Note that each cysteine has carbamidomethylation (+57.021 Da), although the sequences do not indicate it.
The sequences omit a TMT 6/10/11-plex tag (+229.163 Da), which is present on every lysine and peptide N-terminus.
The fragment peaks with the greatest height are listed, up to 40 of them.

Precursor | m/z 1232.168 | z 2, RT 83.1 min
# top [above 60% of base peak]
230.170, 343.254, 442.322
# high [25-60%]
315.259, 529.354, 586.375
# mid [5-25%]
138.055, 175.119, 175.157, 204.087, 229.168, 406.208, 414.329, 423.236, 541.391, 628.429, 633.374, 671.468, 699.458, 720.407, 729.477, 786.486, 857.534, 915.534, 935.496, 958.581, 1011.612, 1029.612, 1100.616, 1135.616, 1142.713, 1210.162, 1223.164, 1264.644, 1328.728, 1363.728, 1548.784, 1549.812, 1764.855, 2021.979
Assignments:
* 175.119 = y1
* 423.236 = y3
* 633.374 = y5
* 720.407 = y6
* 935.496 = y8
* 1135.616 = y10
* 1264.644 = y11
* 1363.728 = y12
* 1548.784 = y14
* 1764.855 = y16
* 2021.979 = y19
* 343.254 = b1
* 442.322 = b2
* 529.354 = b3
* 586.375 = b4
* 699.458 = b5
* 786.486 = b6
* 915.534 = b7
* 1100.616 = b9
* 1328.728 = b11
* 406.208 = y3-NH3
* 315.259 = a1
* 414.329 = a2
* 671.468 = a5
* 1223.164 = prec-H2O(2+)
* 230.170 = cleaved tag
Peptide call: IVSGISEGQVETVQSSPITFR
Reliability: 0.99
Mods: only the fixed ones | Formula: C105[13C]4H180N27[15N]O36 | Backbone bonds with an ion: 15 of 20 | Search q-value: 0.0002 | Measured neutral mass: 2462.321 Da

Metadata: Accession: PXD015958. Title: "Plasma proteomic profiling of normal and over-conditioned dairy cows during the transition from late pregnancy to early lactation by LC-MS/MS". Sample source (organism): Bos taurus. Plasma proteins reduced (DTT), alkylated (IAA), acetone-precipitated, trypsin-digested, TMT 10plex labelled with a pooled internal standard (126); nano-LC C18 120 min gradient, Q Exactive Plus, positive mode, DDA Top8, HCD. Sample details: strain: Holstein; material: blood plasma. Enzyme: trypsin. The instrument used was Q Exactive Plus.